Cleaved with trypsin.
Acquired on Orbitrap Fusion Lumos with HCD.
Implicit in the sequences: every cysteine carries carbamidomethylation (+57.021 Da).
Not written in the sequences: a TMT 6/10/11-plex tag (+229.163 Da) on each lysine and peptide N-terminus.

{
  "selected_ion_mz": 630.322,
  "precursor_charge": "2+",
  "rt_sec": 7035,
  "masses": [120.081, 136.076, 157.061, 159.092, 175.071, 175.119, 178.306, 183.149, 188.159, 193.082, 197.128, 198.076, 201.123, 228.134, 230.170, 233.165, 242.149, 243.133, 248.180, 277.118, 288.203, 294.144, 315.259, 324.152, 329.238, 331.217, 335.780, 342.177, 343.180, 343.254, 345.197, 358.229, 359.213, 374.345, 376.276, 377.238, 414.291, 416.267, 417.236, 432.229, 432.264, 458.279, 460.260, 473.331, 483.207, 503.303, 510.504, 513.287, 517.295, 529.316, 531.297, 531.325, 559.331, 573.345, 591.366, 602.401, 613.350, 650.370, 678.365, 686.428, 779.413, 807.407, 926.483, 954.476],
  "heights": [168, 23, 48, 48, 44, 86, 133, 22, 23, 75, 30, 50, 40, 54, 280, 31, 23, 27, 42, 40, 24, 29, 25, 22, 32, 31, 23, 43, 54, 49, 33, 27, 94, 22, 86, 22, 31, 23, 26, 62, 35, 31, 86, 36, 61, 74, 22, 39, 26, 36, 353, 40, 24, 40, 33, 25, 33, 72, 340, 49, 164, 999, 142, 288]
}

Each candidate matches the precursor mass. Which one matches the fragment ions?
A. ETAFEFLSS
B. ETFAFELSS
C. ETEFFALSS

ETAFEFLSS, choice A. b and y ions matched to peaks: 7 for A, 5 for B and 4 for C.

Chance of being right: 0.99
Peak labels:
  807.407 b5
  531.297 b3
  678.365 b4
  954.476 b6
  230.170 whole tag
  120.081 imm(F)
  779.413 a5
  926.483 a6
  359.213 b1
  460.260 b2
  193.082 y2
  503.303 a3
  650.370 a4
  175.071 y2-H2O
  277.118 internal-FE
  201.123 internal-LS
  513.287 b3-H2O
  432.264 a2
  331.217 a1